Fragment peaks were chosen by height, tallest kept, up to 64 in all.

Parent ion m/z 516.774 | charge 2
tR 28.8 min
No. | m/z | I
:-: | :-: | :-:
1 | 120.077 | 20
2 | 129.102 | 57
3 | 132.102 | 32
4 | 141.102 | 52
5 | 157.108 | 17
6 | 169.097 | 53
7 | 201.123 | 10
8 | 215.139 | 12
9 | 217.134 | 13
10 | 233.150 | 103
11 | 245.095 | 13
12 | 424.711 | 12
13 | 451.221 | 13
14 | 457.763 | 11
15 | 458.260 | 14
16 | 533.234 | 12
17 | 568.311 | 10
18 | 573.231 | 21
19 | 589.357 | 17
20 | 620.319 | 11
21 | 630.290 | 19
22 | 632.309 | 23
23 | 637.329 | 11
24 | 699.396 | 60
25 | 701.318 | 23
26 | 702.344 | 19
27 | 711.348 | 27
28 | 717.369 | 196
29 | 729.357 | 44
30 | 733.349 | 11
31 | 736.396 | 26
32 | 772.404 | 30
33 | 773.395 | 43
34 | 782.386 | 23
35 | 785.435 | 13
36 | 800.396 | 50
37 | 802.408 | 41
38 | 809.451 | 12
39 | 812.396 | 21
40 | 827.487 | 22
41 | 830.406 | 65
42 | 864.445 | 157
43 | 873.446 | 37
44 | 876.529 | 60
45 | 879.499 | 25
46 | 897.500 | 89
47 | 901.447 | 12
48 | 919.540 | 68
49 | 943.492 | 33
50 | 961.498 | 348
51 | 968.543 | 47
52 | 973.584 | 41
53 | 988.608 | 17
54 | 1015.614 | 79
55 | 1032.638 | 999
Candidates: {"APM[Oxidation]QEKVTL": "very strong, 99%"}
Modified residues: oxidation on M3; Formula: C44H77N11O15S; Calculated mass: 1031.5321 Da; Explained intensity: 39%; Bonds covered: 7 of 8; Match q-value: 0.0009; Source protein: Protein cramped-like (CRAMP1, Q96RY5); Protein positions: 388-396
Annotated peaks: y1 = 132.10; a2 = 141.10; b2 = 169.10; y2-H2O = 215.14; y2 = 233.15; b8(2+) = 451.22; int(EKVT) = 458.26; int(M[Oxidation]QEK) = 533.23; b5 = 573.23; y5 = 589.36; int(PM[Oxidation]QEK) = 630.29; b6-CH4SO = 637.33; y6-H2O = 699.40; b6 = 701.32; int(PM[Oxidation]QEKV) = 729.36; b7-CH4SO = 736.40; a7 = 772.40; b7-H2O = 782.39; b7 = 800.40; y7 = 864.45; a8 = 873.45; y8-CH4SO = 897.50; b8 = 901.45; y8-H2O = 943.49; y8 = 961.50

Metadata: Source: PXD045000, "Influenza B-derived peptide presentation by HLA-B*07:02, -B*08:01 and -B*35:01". The sample was taken from Homo sapiens. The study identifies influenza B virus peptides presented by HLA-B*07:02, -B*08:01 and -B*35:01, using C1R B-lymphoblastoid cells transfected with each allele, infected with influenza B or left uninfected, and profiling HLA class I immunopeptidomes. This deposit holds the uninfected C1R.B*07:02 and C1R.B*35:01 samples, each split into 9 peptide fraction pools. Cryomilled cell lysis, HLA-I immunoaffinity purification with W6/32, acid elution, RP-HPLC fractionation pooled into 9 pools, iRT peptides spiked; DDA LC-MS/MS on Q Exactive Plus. Experimental condition: strain: C1R.B*07:02; material: B-lymphoblastoid cells; genotype: transfected with HLA-B*07:02; treatment: uninfected; extract: HLA class I peptides immunopurified with W6/32 antibody; fraction: pool 4. No digest: the peptides were measured without adding a protease.